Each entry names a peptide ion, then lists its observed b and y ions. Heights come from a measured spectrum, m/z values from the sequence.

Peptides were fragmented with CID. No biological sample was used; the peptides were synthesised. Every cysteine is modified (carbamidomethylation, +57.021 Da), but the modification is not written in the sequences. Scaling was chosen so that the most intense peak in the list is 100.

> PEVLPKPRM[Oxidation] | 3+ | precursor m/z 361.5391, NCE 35
<peaks>
(166.053) 19 = y1
(210.107) 11 = y3++
(227.103) 15 = b2
(322.681) 26 = y5++
(326.171) 18 = b3
(332.705) 11 = b6++
(379.223) 4 = y6++
(419.207) 100 = y3
(428.757) 21 = y7++
(439.255) 21 = b4
(459.282) 4 = b8++
(493.279) 46 = y8++
(536.308) 22 = b5
(547.302) 1 = y4
(644.355) 7 = y5
</peaks>

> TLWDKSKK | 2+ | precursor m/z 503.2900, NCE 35
<peaks>
(147.113) 4 = y1
(215.139) 31 = b2
(275.208) 2 = y2
(303.184) 1 = y5++
(362.240) 9 = y3
(396.224) 83 = y6++
(401.218) 6 = b3
(430.237) 6 = b7++
(452.766) 17 = y7++
(490.335) 32 = y4
(516.245) 14 = b4
(605.362) 21 = y5
(644.340) 6 = b5
(731.372) 9 = b6
(791.441) 100 = y6
(859.467) 35 = b7
</peaks>

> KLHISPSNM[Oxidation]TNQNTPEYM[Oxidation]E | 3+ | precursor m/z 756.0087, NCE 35
<peaks>
(295.096) 10 = y2
(439.248) 2 = b8++
(458.159) 12 = y3
(492.329) 6 = b4
(512.766) 8 = b9++
(563.290) 7 = b10++
(579.361) 10 = b5
(620.311) 12 = b11++
(676.414) 2 = b6
(684.255) 51 = y5
(741.362) 19 = b13++
(763.446) 2 = b7
(785.302) 9 = y6
(791.886) 87 = b14++
(840.412) 2 = b15++
(877.489) 1 = b8
(899.345) 4 = y7
(904.933) 54 = b16++
(986.465) 100 = b17++
(1012.920) 2 = y17++
(1024.524) 2 = b9
(1027.404) 6 = y8
(1059.983) 84 = b18++
(1069.462) 5 = y18++
(1141.447) 2 = y9
(1242.494) 2 = y10
</peaks>

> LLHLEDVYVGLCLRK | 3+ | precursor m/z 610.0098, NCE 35
<peaks>
(227.175) 3 = b2
(364.234) 16 = b3
(373.721) 6 = y6++
(416.298) 3 = y3
(423.255) 9 = y7++
(477.318) 6 = b4
(492.263) 3 = b8++
(504.787) 6 = y8++
(554.321) 19 = y9++
(576.329) 19 = y4
(676.356) 47 = y11++
(689.413) 9 = y5
(721.388) 9 = b6
(732.898) 100 = y12++
(746.434) 41 = y6
(801.427) 100 = y13++
(820.456) 12 = b7
(841.458) 6 = b14++
(845.503) 12 = y7
(857.969) 6 = y14++
(983.520) 12 = b8
</peaks>

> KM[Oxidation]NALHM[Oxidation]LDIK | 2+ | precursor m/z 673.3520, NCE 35
<peaks>
(260.197) 34 = y2
(488.308) 3 = y4
(535.787) 3 = y9++
(543.757) 14 = b9++
(574.302) 10 = b5
(600.299) 31 = b10++
(609.305) 100 = y10++
(635.343) 10 = y5
(711.361) 7 = b6
(772.402) 14 = y6
(885.486) 7 = y7
(956.523) 3 = y8
(1070.566) 10 = y9
(1086.507) 48 = b9
(1199.591) 7 = b10
(1217.602) 3 = y10
</peaks>

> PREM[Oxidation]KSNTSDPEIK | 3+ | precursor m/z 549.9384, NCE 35
<peaks>
(254.161) 2 = b2
(260.197) 24 = y2
(329.671) 2 = b5++
(373.187) 3 = b6++
(383.204) 3 = b3
(430.208) 3 = b7++
(452.225) 2 = y8++
(480.732) 3 = b8++
(486.292) 88 = y4
(495.741) 3 = y9++
(524.248) 3 = b9++
(530.239) 6 = b4
(581.761) 100 = b10++
(601.319) 2 = y5
(633.306) 3 = y11++
(658.334) 6 = b5
(688.351) 5 = y6
(694.809) 79 = b12++
(751.351) 18 = b13++
(789.399) 3 = y7
(903.442) 2 = y8
</peaks>

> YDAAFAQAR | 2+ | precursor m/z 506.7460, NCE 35
<peaks>
(175.119) 3 = y1
(246.156) 9 = y2
(279.098) 39 = b2
(296.664) 2 = y5++
(350.135) 33 = b3
(367.701) 4 = y7++
(374.215) 19 = y3
(421.172) 34 = b4
(425.214) 1 = y8++
(445.252) 70 = y4
(568.240) 29 = b5
(592.320) 100 = y5
(639.277) 10 = b6
(663.357) 37 = y6
(734.394) 67 = y7
(767.336) 6 = b7
(838.373) 3 = b8
(849.421) 5 = y8
</peaks>

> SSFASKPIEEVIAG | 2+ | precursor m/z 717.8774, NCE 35
<peaks>
(260.160) 2 = y3
(359.229) 1 = y4
(393.177) 2 = b4
(480.209) 4 = b5
(521.793) 2 = y10++
(538.767) 8 = b10++
(588.301) 75 = b11++
(608.304) 21 = b6
(617.314) 2 = y6
(630.845) 10 = y12++
(644.843) 100 = b12++
(674.361) 1 = y13++
(680.361) 89 = b13++
(818.441) 3 = b8
(827.451) 5 = y8
(947.483) 3 = b9
(955.546) 1 = y9
(1042.578) 1 = y10
(1076.526) 8 = b10
(1175.594) 27 = b11
(1288.678) 2 = b12
</peaks>

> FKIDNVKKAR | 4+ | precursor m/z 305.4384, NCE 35
<peaks>
(175.119) 11 = y1
(187.629) 3 = y3++
(201.143) 5 = y5+++
(246.156) 14 = y2
(251.677) 14 = y4++
(252.644) 15 = b4++
(276.171) 15 = b2
(277.500) 10 = y7+++
(282.501) 5 = b7+++
(309.666) 2 = b5++
(315.194) 26 = y8+++
(325.199) 3 = b8+++
(348.878) 5 = b9+++
(358.232) 100 = y6++
(359.200) 26 = b6++
(374.251) 19 = y3
(389.255) 2 = b3
(415.746) 53 = y7++
(423.248) 1 = b7++
(472.288) 15 = y8++
(487.295) 2 = b8++
(502.346) 3 = y4
(504.282) 6 = b4
</peaks>